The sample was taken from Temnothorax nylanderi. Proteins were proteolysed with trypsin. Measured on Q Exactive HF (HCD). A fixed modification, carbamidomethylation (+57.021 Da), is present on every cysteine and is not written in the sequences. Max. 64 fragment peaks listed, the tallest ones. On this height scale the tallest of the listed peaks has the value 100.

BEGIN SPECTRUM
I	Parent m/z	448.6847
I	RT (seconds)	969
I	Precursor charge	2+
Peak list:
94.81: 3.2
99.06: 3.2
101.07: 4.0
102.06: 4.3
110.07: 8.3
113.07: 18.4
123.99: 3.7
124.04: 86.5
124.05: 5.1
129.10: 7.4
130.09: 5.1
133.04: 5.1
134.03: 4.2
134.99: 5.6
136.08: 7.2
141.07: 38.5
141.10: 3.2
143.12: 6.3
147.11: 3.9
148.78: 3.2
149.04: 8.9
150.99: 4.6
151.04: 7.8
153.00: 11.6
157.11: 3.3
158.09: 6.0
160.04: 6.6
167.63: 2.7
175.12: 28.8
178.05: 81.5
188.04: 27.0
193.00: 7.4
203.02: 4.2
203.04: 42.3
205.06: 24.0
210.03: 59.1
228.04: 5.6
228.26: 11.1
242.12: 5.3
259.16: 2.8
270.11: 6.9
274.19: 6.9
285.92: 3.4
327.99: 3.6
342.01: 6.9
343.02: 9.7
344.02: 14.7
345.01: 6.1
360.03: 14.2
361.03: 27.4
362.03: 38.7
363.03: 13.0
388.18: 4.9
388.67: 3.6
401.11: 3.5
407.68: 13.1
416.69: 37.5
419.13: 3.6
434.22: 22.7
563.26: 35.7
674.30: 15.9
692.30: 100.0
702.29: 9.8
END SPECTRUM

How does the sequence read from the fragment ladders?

The neutral mass calculated from the precursor m/z 448.6847 and charge 2+ is 895.355 Da.

Reading from the C-terminal end, the y series starts at water plus a proton (19.018):
y1 175.12: +156.10 = R
y2 274.19: +99.07 = V
y3 434.22: +160.03 = C(+57.02)
y4 563.26: +129.04 = E
y5 692.30: +129.04 = E
From the last y ion up to MH+: 204.06 = a gap that fits G + M(+15.99) (order open)

Partial sequence: [204.06 Da]EECVR.

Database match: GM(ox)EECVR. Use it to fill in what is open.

204.06: GM(ox), 204.057 by calculation
Calculated mass 895.353 Da; observed 895.355 Da.

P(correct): 99%
Peak identities:
  102.06 imm(E)
  133.04 imm(C(cam))
  141.07 b2-CH4SO
  158.09 y1-NH3
  175.12 y1
  205.06 b2
  270.11 b3-CH4SO
  274.19 y2
  416.69 precursor-CH4SO 2+
  434.22 y3
  563.26 y4
  674.30 y5-H2O
  692.30 y5